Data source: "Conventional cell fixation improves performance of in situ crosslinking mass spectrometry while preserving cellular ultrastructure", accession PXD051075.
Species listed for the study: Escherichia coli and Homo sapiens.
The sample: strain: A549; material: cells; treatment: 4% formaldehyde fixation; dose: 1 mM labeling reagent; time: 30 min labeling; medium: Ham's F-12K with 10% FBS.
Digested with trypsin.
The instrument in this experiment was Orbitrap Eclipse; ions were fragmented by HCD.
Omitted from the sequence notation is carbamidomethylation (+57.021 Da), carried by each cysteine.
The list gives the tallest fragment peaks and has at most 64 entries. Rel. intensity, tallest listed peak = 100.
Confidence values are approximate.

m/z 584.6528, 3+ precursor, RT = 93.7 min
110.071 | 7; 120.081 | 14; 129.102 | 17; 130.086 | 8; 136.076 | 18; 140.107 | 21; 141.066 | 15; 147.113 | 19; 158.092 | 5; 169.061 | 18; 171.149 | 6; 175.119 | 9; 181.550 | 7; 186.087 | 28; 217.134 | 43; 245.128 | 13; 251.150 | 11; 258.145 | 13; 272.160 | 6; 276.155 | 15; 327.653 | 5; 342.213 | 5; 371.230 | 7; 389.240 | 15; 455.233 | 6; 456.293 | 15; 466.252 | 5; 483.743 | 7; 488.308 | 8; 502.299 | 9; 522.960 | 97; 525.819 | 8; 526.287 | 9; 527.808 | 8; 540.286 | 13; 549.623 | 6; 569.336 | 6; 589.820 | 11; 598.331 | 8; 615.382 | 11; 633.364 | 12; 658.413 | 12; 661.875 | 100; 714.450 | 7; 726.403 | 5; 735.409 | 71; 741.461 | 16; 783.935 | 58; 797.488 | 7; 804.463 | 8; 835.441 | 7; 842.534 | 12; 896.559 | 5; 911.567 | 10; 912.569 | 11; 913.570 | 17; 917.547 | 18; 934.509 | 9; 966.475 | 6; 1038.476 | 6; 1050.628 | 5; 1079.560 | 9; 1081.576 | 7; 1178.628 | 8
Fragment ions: 147.113 = y1+, 276.155 = y2+, 389.240 = y3+, 488.308 = y4+, 658.413 = y6+, 842.534 = y7+, 913.570 = y8+, 1050.628 = y9+, 525.819 = y9++, 569.336 = y10++, 633.364 = y12++, 661.875 = y13++, 735.409 = y14++, 783.935 = y15++, 522.960 = y15+++, 186.087 = b2+, 129.102 = y1-H2O+, 130.086 = y1-NH3+, 258.145 = y2-H2O+, 371.230 = y3-H2O+, 726.403 = y14-H2O++, 169.061 = b2-NH3+, 158.092 = a2+, 217.134 = internal PF-CO, 245.128 = internal PF, 110.071 = imm H, 120.081 = imm F
Possible peptides:
- ANPFGGASHAK[+56.0262]GIVLEK, 90%
Chemical formula: C79H126N22O23
Calculated monoisotopic mass: 1750.9366 Da
Bond coverage: 13 of 16
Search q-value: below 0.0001
Protein match: Small ribosomal subunit protein uS12 (RPS23, P62266)
Organism: Homo sapiens
Stretches of unproven order: A1-N2, G6-A7, G12-I13